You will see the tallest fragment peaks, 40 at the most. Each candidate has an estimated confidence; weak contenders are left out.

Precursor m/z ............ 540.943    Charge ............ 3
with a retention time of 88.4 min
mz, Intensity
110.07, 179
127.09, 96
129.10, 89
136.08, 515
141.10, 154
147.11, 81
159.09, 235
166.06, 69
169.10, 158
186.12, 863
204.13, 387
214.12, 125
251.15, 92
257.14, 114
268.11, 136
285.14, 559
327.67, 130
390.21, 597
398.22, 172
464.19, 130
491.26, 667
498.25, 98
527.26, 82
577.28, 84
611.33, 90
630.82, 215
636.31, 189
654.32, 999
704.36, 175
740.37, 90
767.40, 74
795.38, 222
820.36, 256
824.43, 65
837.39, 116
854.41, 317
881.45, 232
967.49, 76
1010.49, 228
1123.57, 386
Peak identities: 147.11 [y1+] | 204.13 [y2+] | 390.21 [y3+] | 491.26 [y4+] | 654.32 [y5+] | 327.67 [y5++] | 767.40 [y6+] | 824.43 [y7+] | 881.45 [y8+] | 1010.49 [y9+] | 1123.57 [y10+] | 630.82 [y11++] | 704.36 [y12++] | 214.12 [b2+] | 498.25 [b4+] | 611.33 [b5+] | 740.37 [b6+] | 854.41 [b8+] | 967.49 [b9+] | 129.10 [y1-H2O+] | 636.31 [y5-H2O+] | 837.39 [b8-NH3+] | 186.12 [a2+] | 251.15 [internal-HL] | 257.14 [internal-FH-CO] | 285.14 [internal-FH] | 398.22 [internal-FHL] | 527.26 [internal-FHLE] | 110.07 [imm(H)] | 136.08 [imm(Y)] | 159.09 [imm(W)]
Proposed peptides:
- NVFHLEGGIYTWGK | 99%
Calculated monoisotopic mass: 1619.8096 Da
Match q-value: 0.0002

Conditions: Sample organism: Arabidopsis thaliana. The sample: genotype: DCS3 overexpression (HA tag); treatment: immunoprecipitation bait DCS3 (HA tag). Enzymatic digestion was performed using trypsin. Instrument: Orbitrap Fusion (fragmentation by HCD).